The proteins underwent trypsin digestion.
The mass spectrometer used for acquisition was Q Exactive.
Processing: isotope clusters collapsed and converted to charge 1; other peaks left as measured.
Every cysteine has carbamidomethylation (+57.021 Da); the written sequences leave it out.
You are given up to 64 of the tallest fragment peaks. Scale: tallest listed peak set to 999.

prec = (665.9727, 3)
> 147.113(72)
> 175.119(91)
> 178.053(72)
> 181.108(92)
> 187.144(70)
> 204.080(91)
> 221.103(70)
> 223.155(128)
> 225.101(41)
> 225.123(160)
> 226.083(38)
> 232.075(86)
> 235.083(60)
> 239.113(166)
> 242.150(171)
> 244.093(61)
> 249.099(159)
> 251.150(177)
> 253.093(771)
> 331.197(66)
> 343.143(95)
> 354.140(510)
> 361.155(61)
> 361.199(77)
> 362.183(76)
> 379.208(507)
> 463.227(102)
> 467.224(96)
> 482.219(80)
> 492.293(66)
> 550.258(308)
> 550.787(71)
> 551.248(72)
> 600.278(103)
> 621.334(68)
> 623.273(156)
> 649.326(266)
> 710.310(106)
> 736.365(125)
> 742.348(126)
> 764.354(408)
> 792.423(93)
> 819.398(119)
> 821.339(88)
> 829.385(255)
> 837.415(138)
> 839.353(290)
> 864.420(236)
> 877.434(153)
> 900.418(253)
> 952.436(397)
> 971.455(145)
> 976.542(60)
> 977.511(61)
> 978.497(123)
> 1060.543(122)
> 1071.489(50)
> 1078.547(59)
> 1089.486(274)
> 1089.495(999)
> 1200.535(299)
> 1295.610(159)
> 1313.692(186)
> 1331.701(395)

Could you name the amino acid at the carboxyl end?
The residue is arginine (R).

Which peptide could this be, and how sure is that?
1) ACLHFCTQTLDVSSNSR - 99%

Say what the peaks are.
y1: 175.119
a2: 204.080
b2: 232.075
y4: 463.227
b4: 482.219
y5: 550.258
y6: 649.326
y7: 764.354
y8: 877.434

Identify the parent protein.
Endothelin-3 (EDN3, P14138), residues 168 to 184.

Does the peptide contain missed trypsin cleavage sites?
No site was missed.

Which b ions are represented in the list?
b2 and b4.

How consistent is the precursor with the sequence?
m/z calculated: 665.9719. Resulting error: +1.2 ppm.